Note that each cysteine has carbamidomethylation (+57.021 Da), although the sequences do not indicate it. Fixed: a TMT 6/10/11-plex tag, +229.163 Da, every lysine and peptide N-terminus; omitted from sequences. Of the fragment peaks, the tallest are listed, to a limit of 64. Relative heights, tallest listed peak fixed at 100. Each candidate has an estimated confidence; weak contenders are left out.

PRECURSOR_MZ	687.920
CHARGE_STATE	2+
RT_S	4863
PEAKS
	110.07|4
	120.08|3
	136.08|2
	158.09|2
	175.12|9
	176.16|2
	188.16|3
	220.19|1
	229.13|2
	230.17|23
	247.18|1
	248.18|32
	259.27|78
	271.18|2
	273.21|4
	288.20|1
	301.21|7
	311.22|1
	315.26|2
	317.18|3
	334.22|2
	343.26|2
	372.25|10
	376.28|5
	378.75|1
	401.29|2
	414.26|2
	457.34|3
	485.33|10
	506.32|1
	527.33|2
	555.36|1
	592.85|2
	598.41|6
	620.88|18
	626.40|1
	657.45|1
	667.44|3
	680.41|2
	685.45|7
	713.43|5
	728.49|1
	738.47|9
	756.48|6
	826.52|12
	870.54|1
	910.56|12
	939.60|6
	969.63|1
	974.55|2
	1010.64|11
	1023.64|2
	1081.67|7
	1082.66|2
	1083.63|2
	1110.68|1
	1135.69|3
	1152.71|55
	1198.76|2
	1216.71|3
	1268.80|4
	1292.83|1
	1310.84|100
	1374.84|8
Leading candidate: AAILSAAM[Oxidation]LLR (prob. 99%)
PTMs: oxidation on M8
Monoisotopic mass: 1373.8267 Da
Share of listed intensity explained: 32%
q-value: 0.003
Source protein: 3-isopropylmalate dehydrogenase (leuB, P05645)
Organism: Bacillus subtilis
Precursor neutral mass: 1373.825 Da
Order taken from the database: A7-M8
Labelled peaks: y1-NH3 (158.09); y1 (175.12); intact tag (230.17); y2-NH3 (271.18); a1 (273.21); y2 (288.20); b1 (301.21); b2 (372.25); y3 (401.29); a3 (457.34); b3 (485.33); y5-CH4SO (555.36); b4 (598.41); y6-CH4SO (626.40); a5 (657.45); b5-H2O (667.44); b5 (685.45); y7-CH4SO (713.43); a6 (728.49); b6-H2O (738.47); b6 (756.48); y8-CH4SO (826.52); b8-CH4SO (910.56); y9-CH4SO (939.60); b8 (974.55); y10-CH4SO (1010.64); b9-CH4SO (1023.64); precursor (1374.84)

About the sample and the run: The sample was sourced from Bacillus subtilis PY79. Experimental condition: strain: PY79; material: mature spores; extract: high pH reversed-phase peptide fraction; fraction: 8. Proteins were subjected to digestion with trypsin. Instrument = Orbitrap Fusion.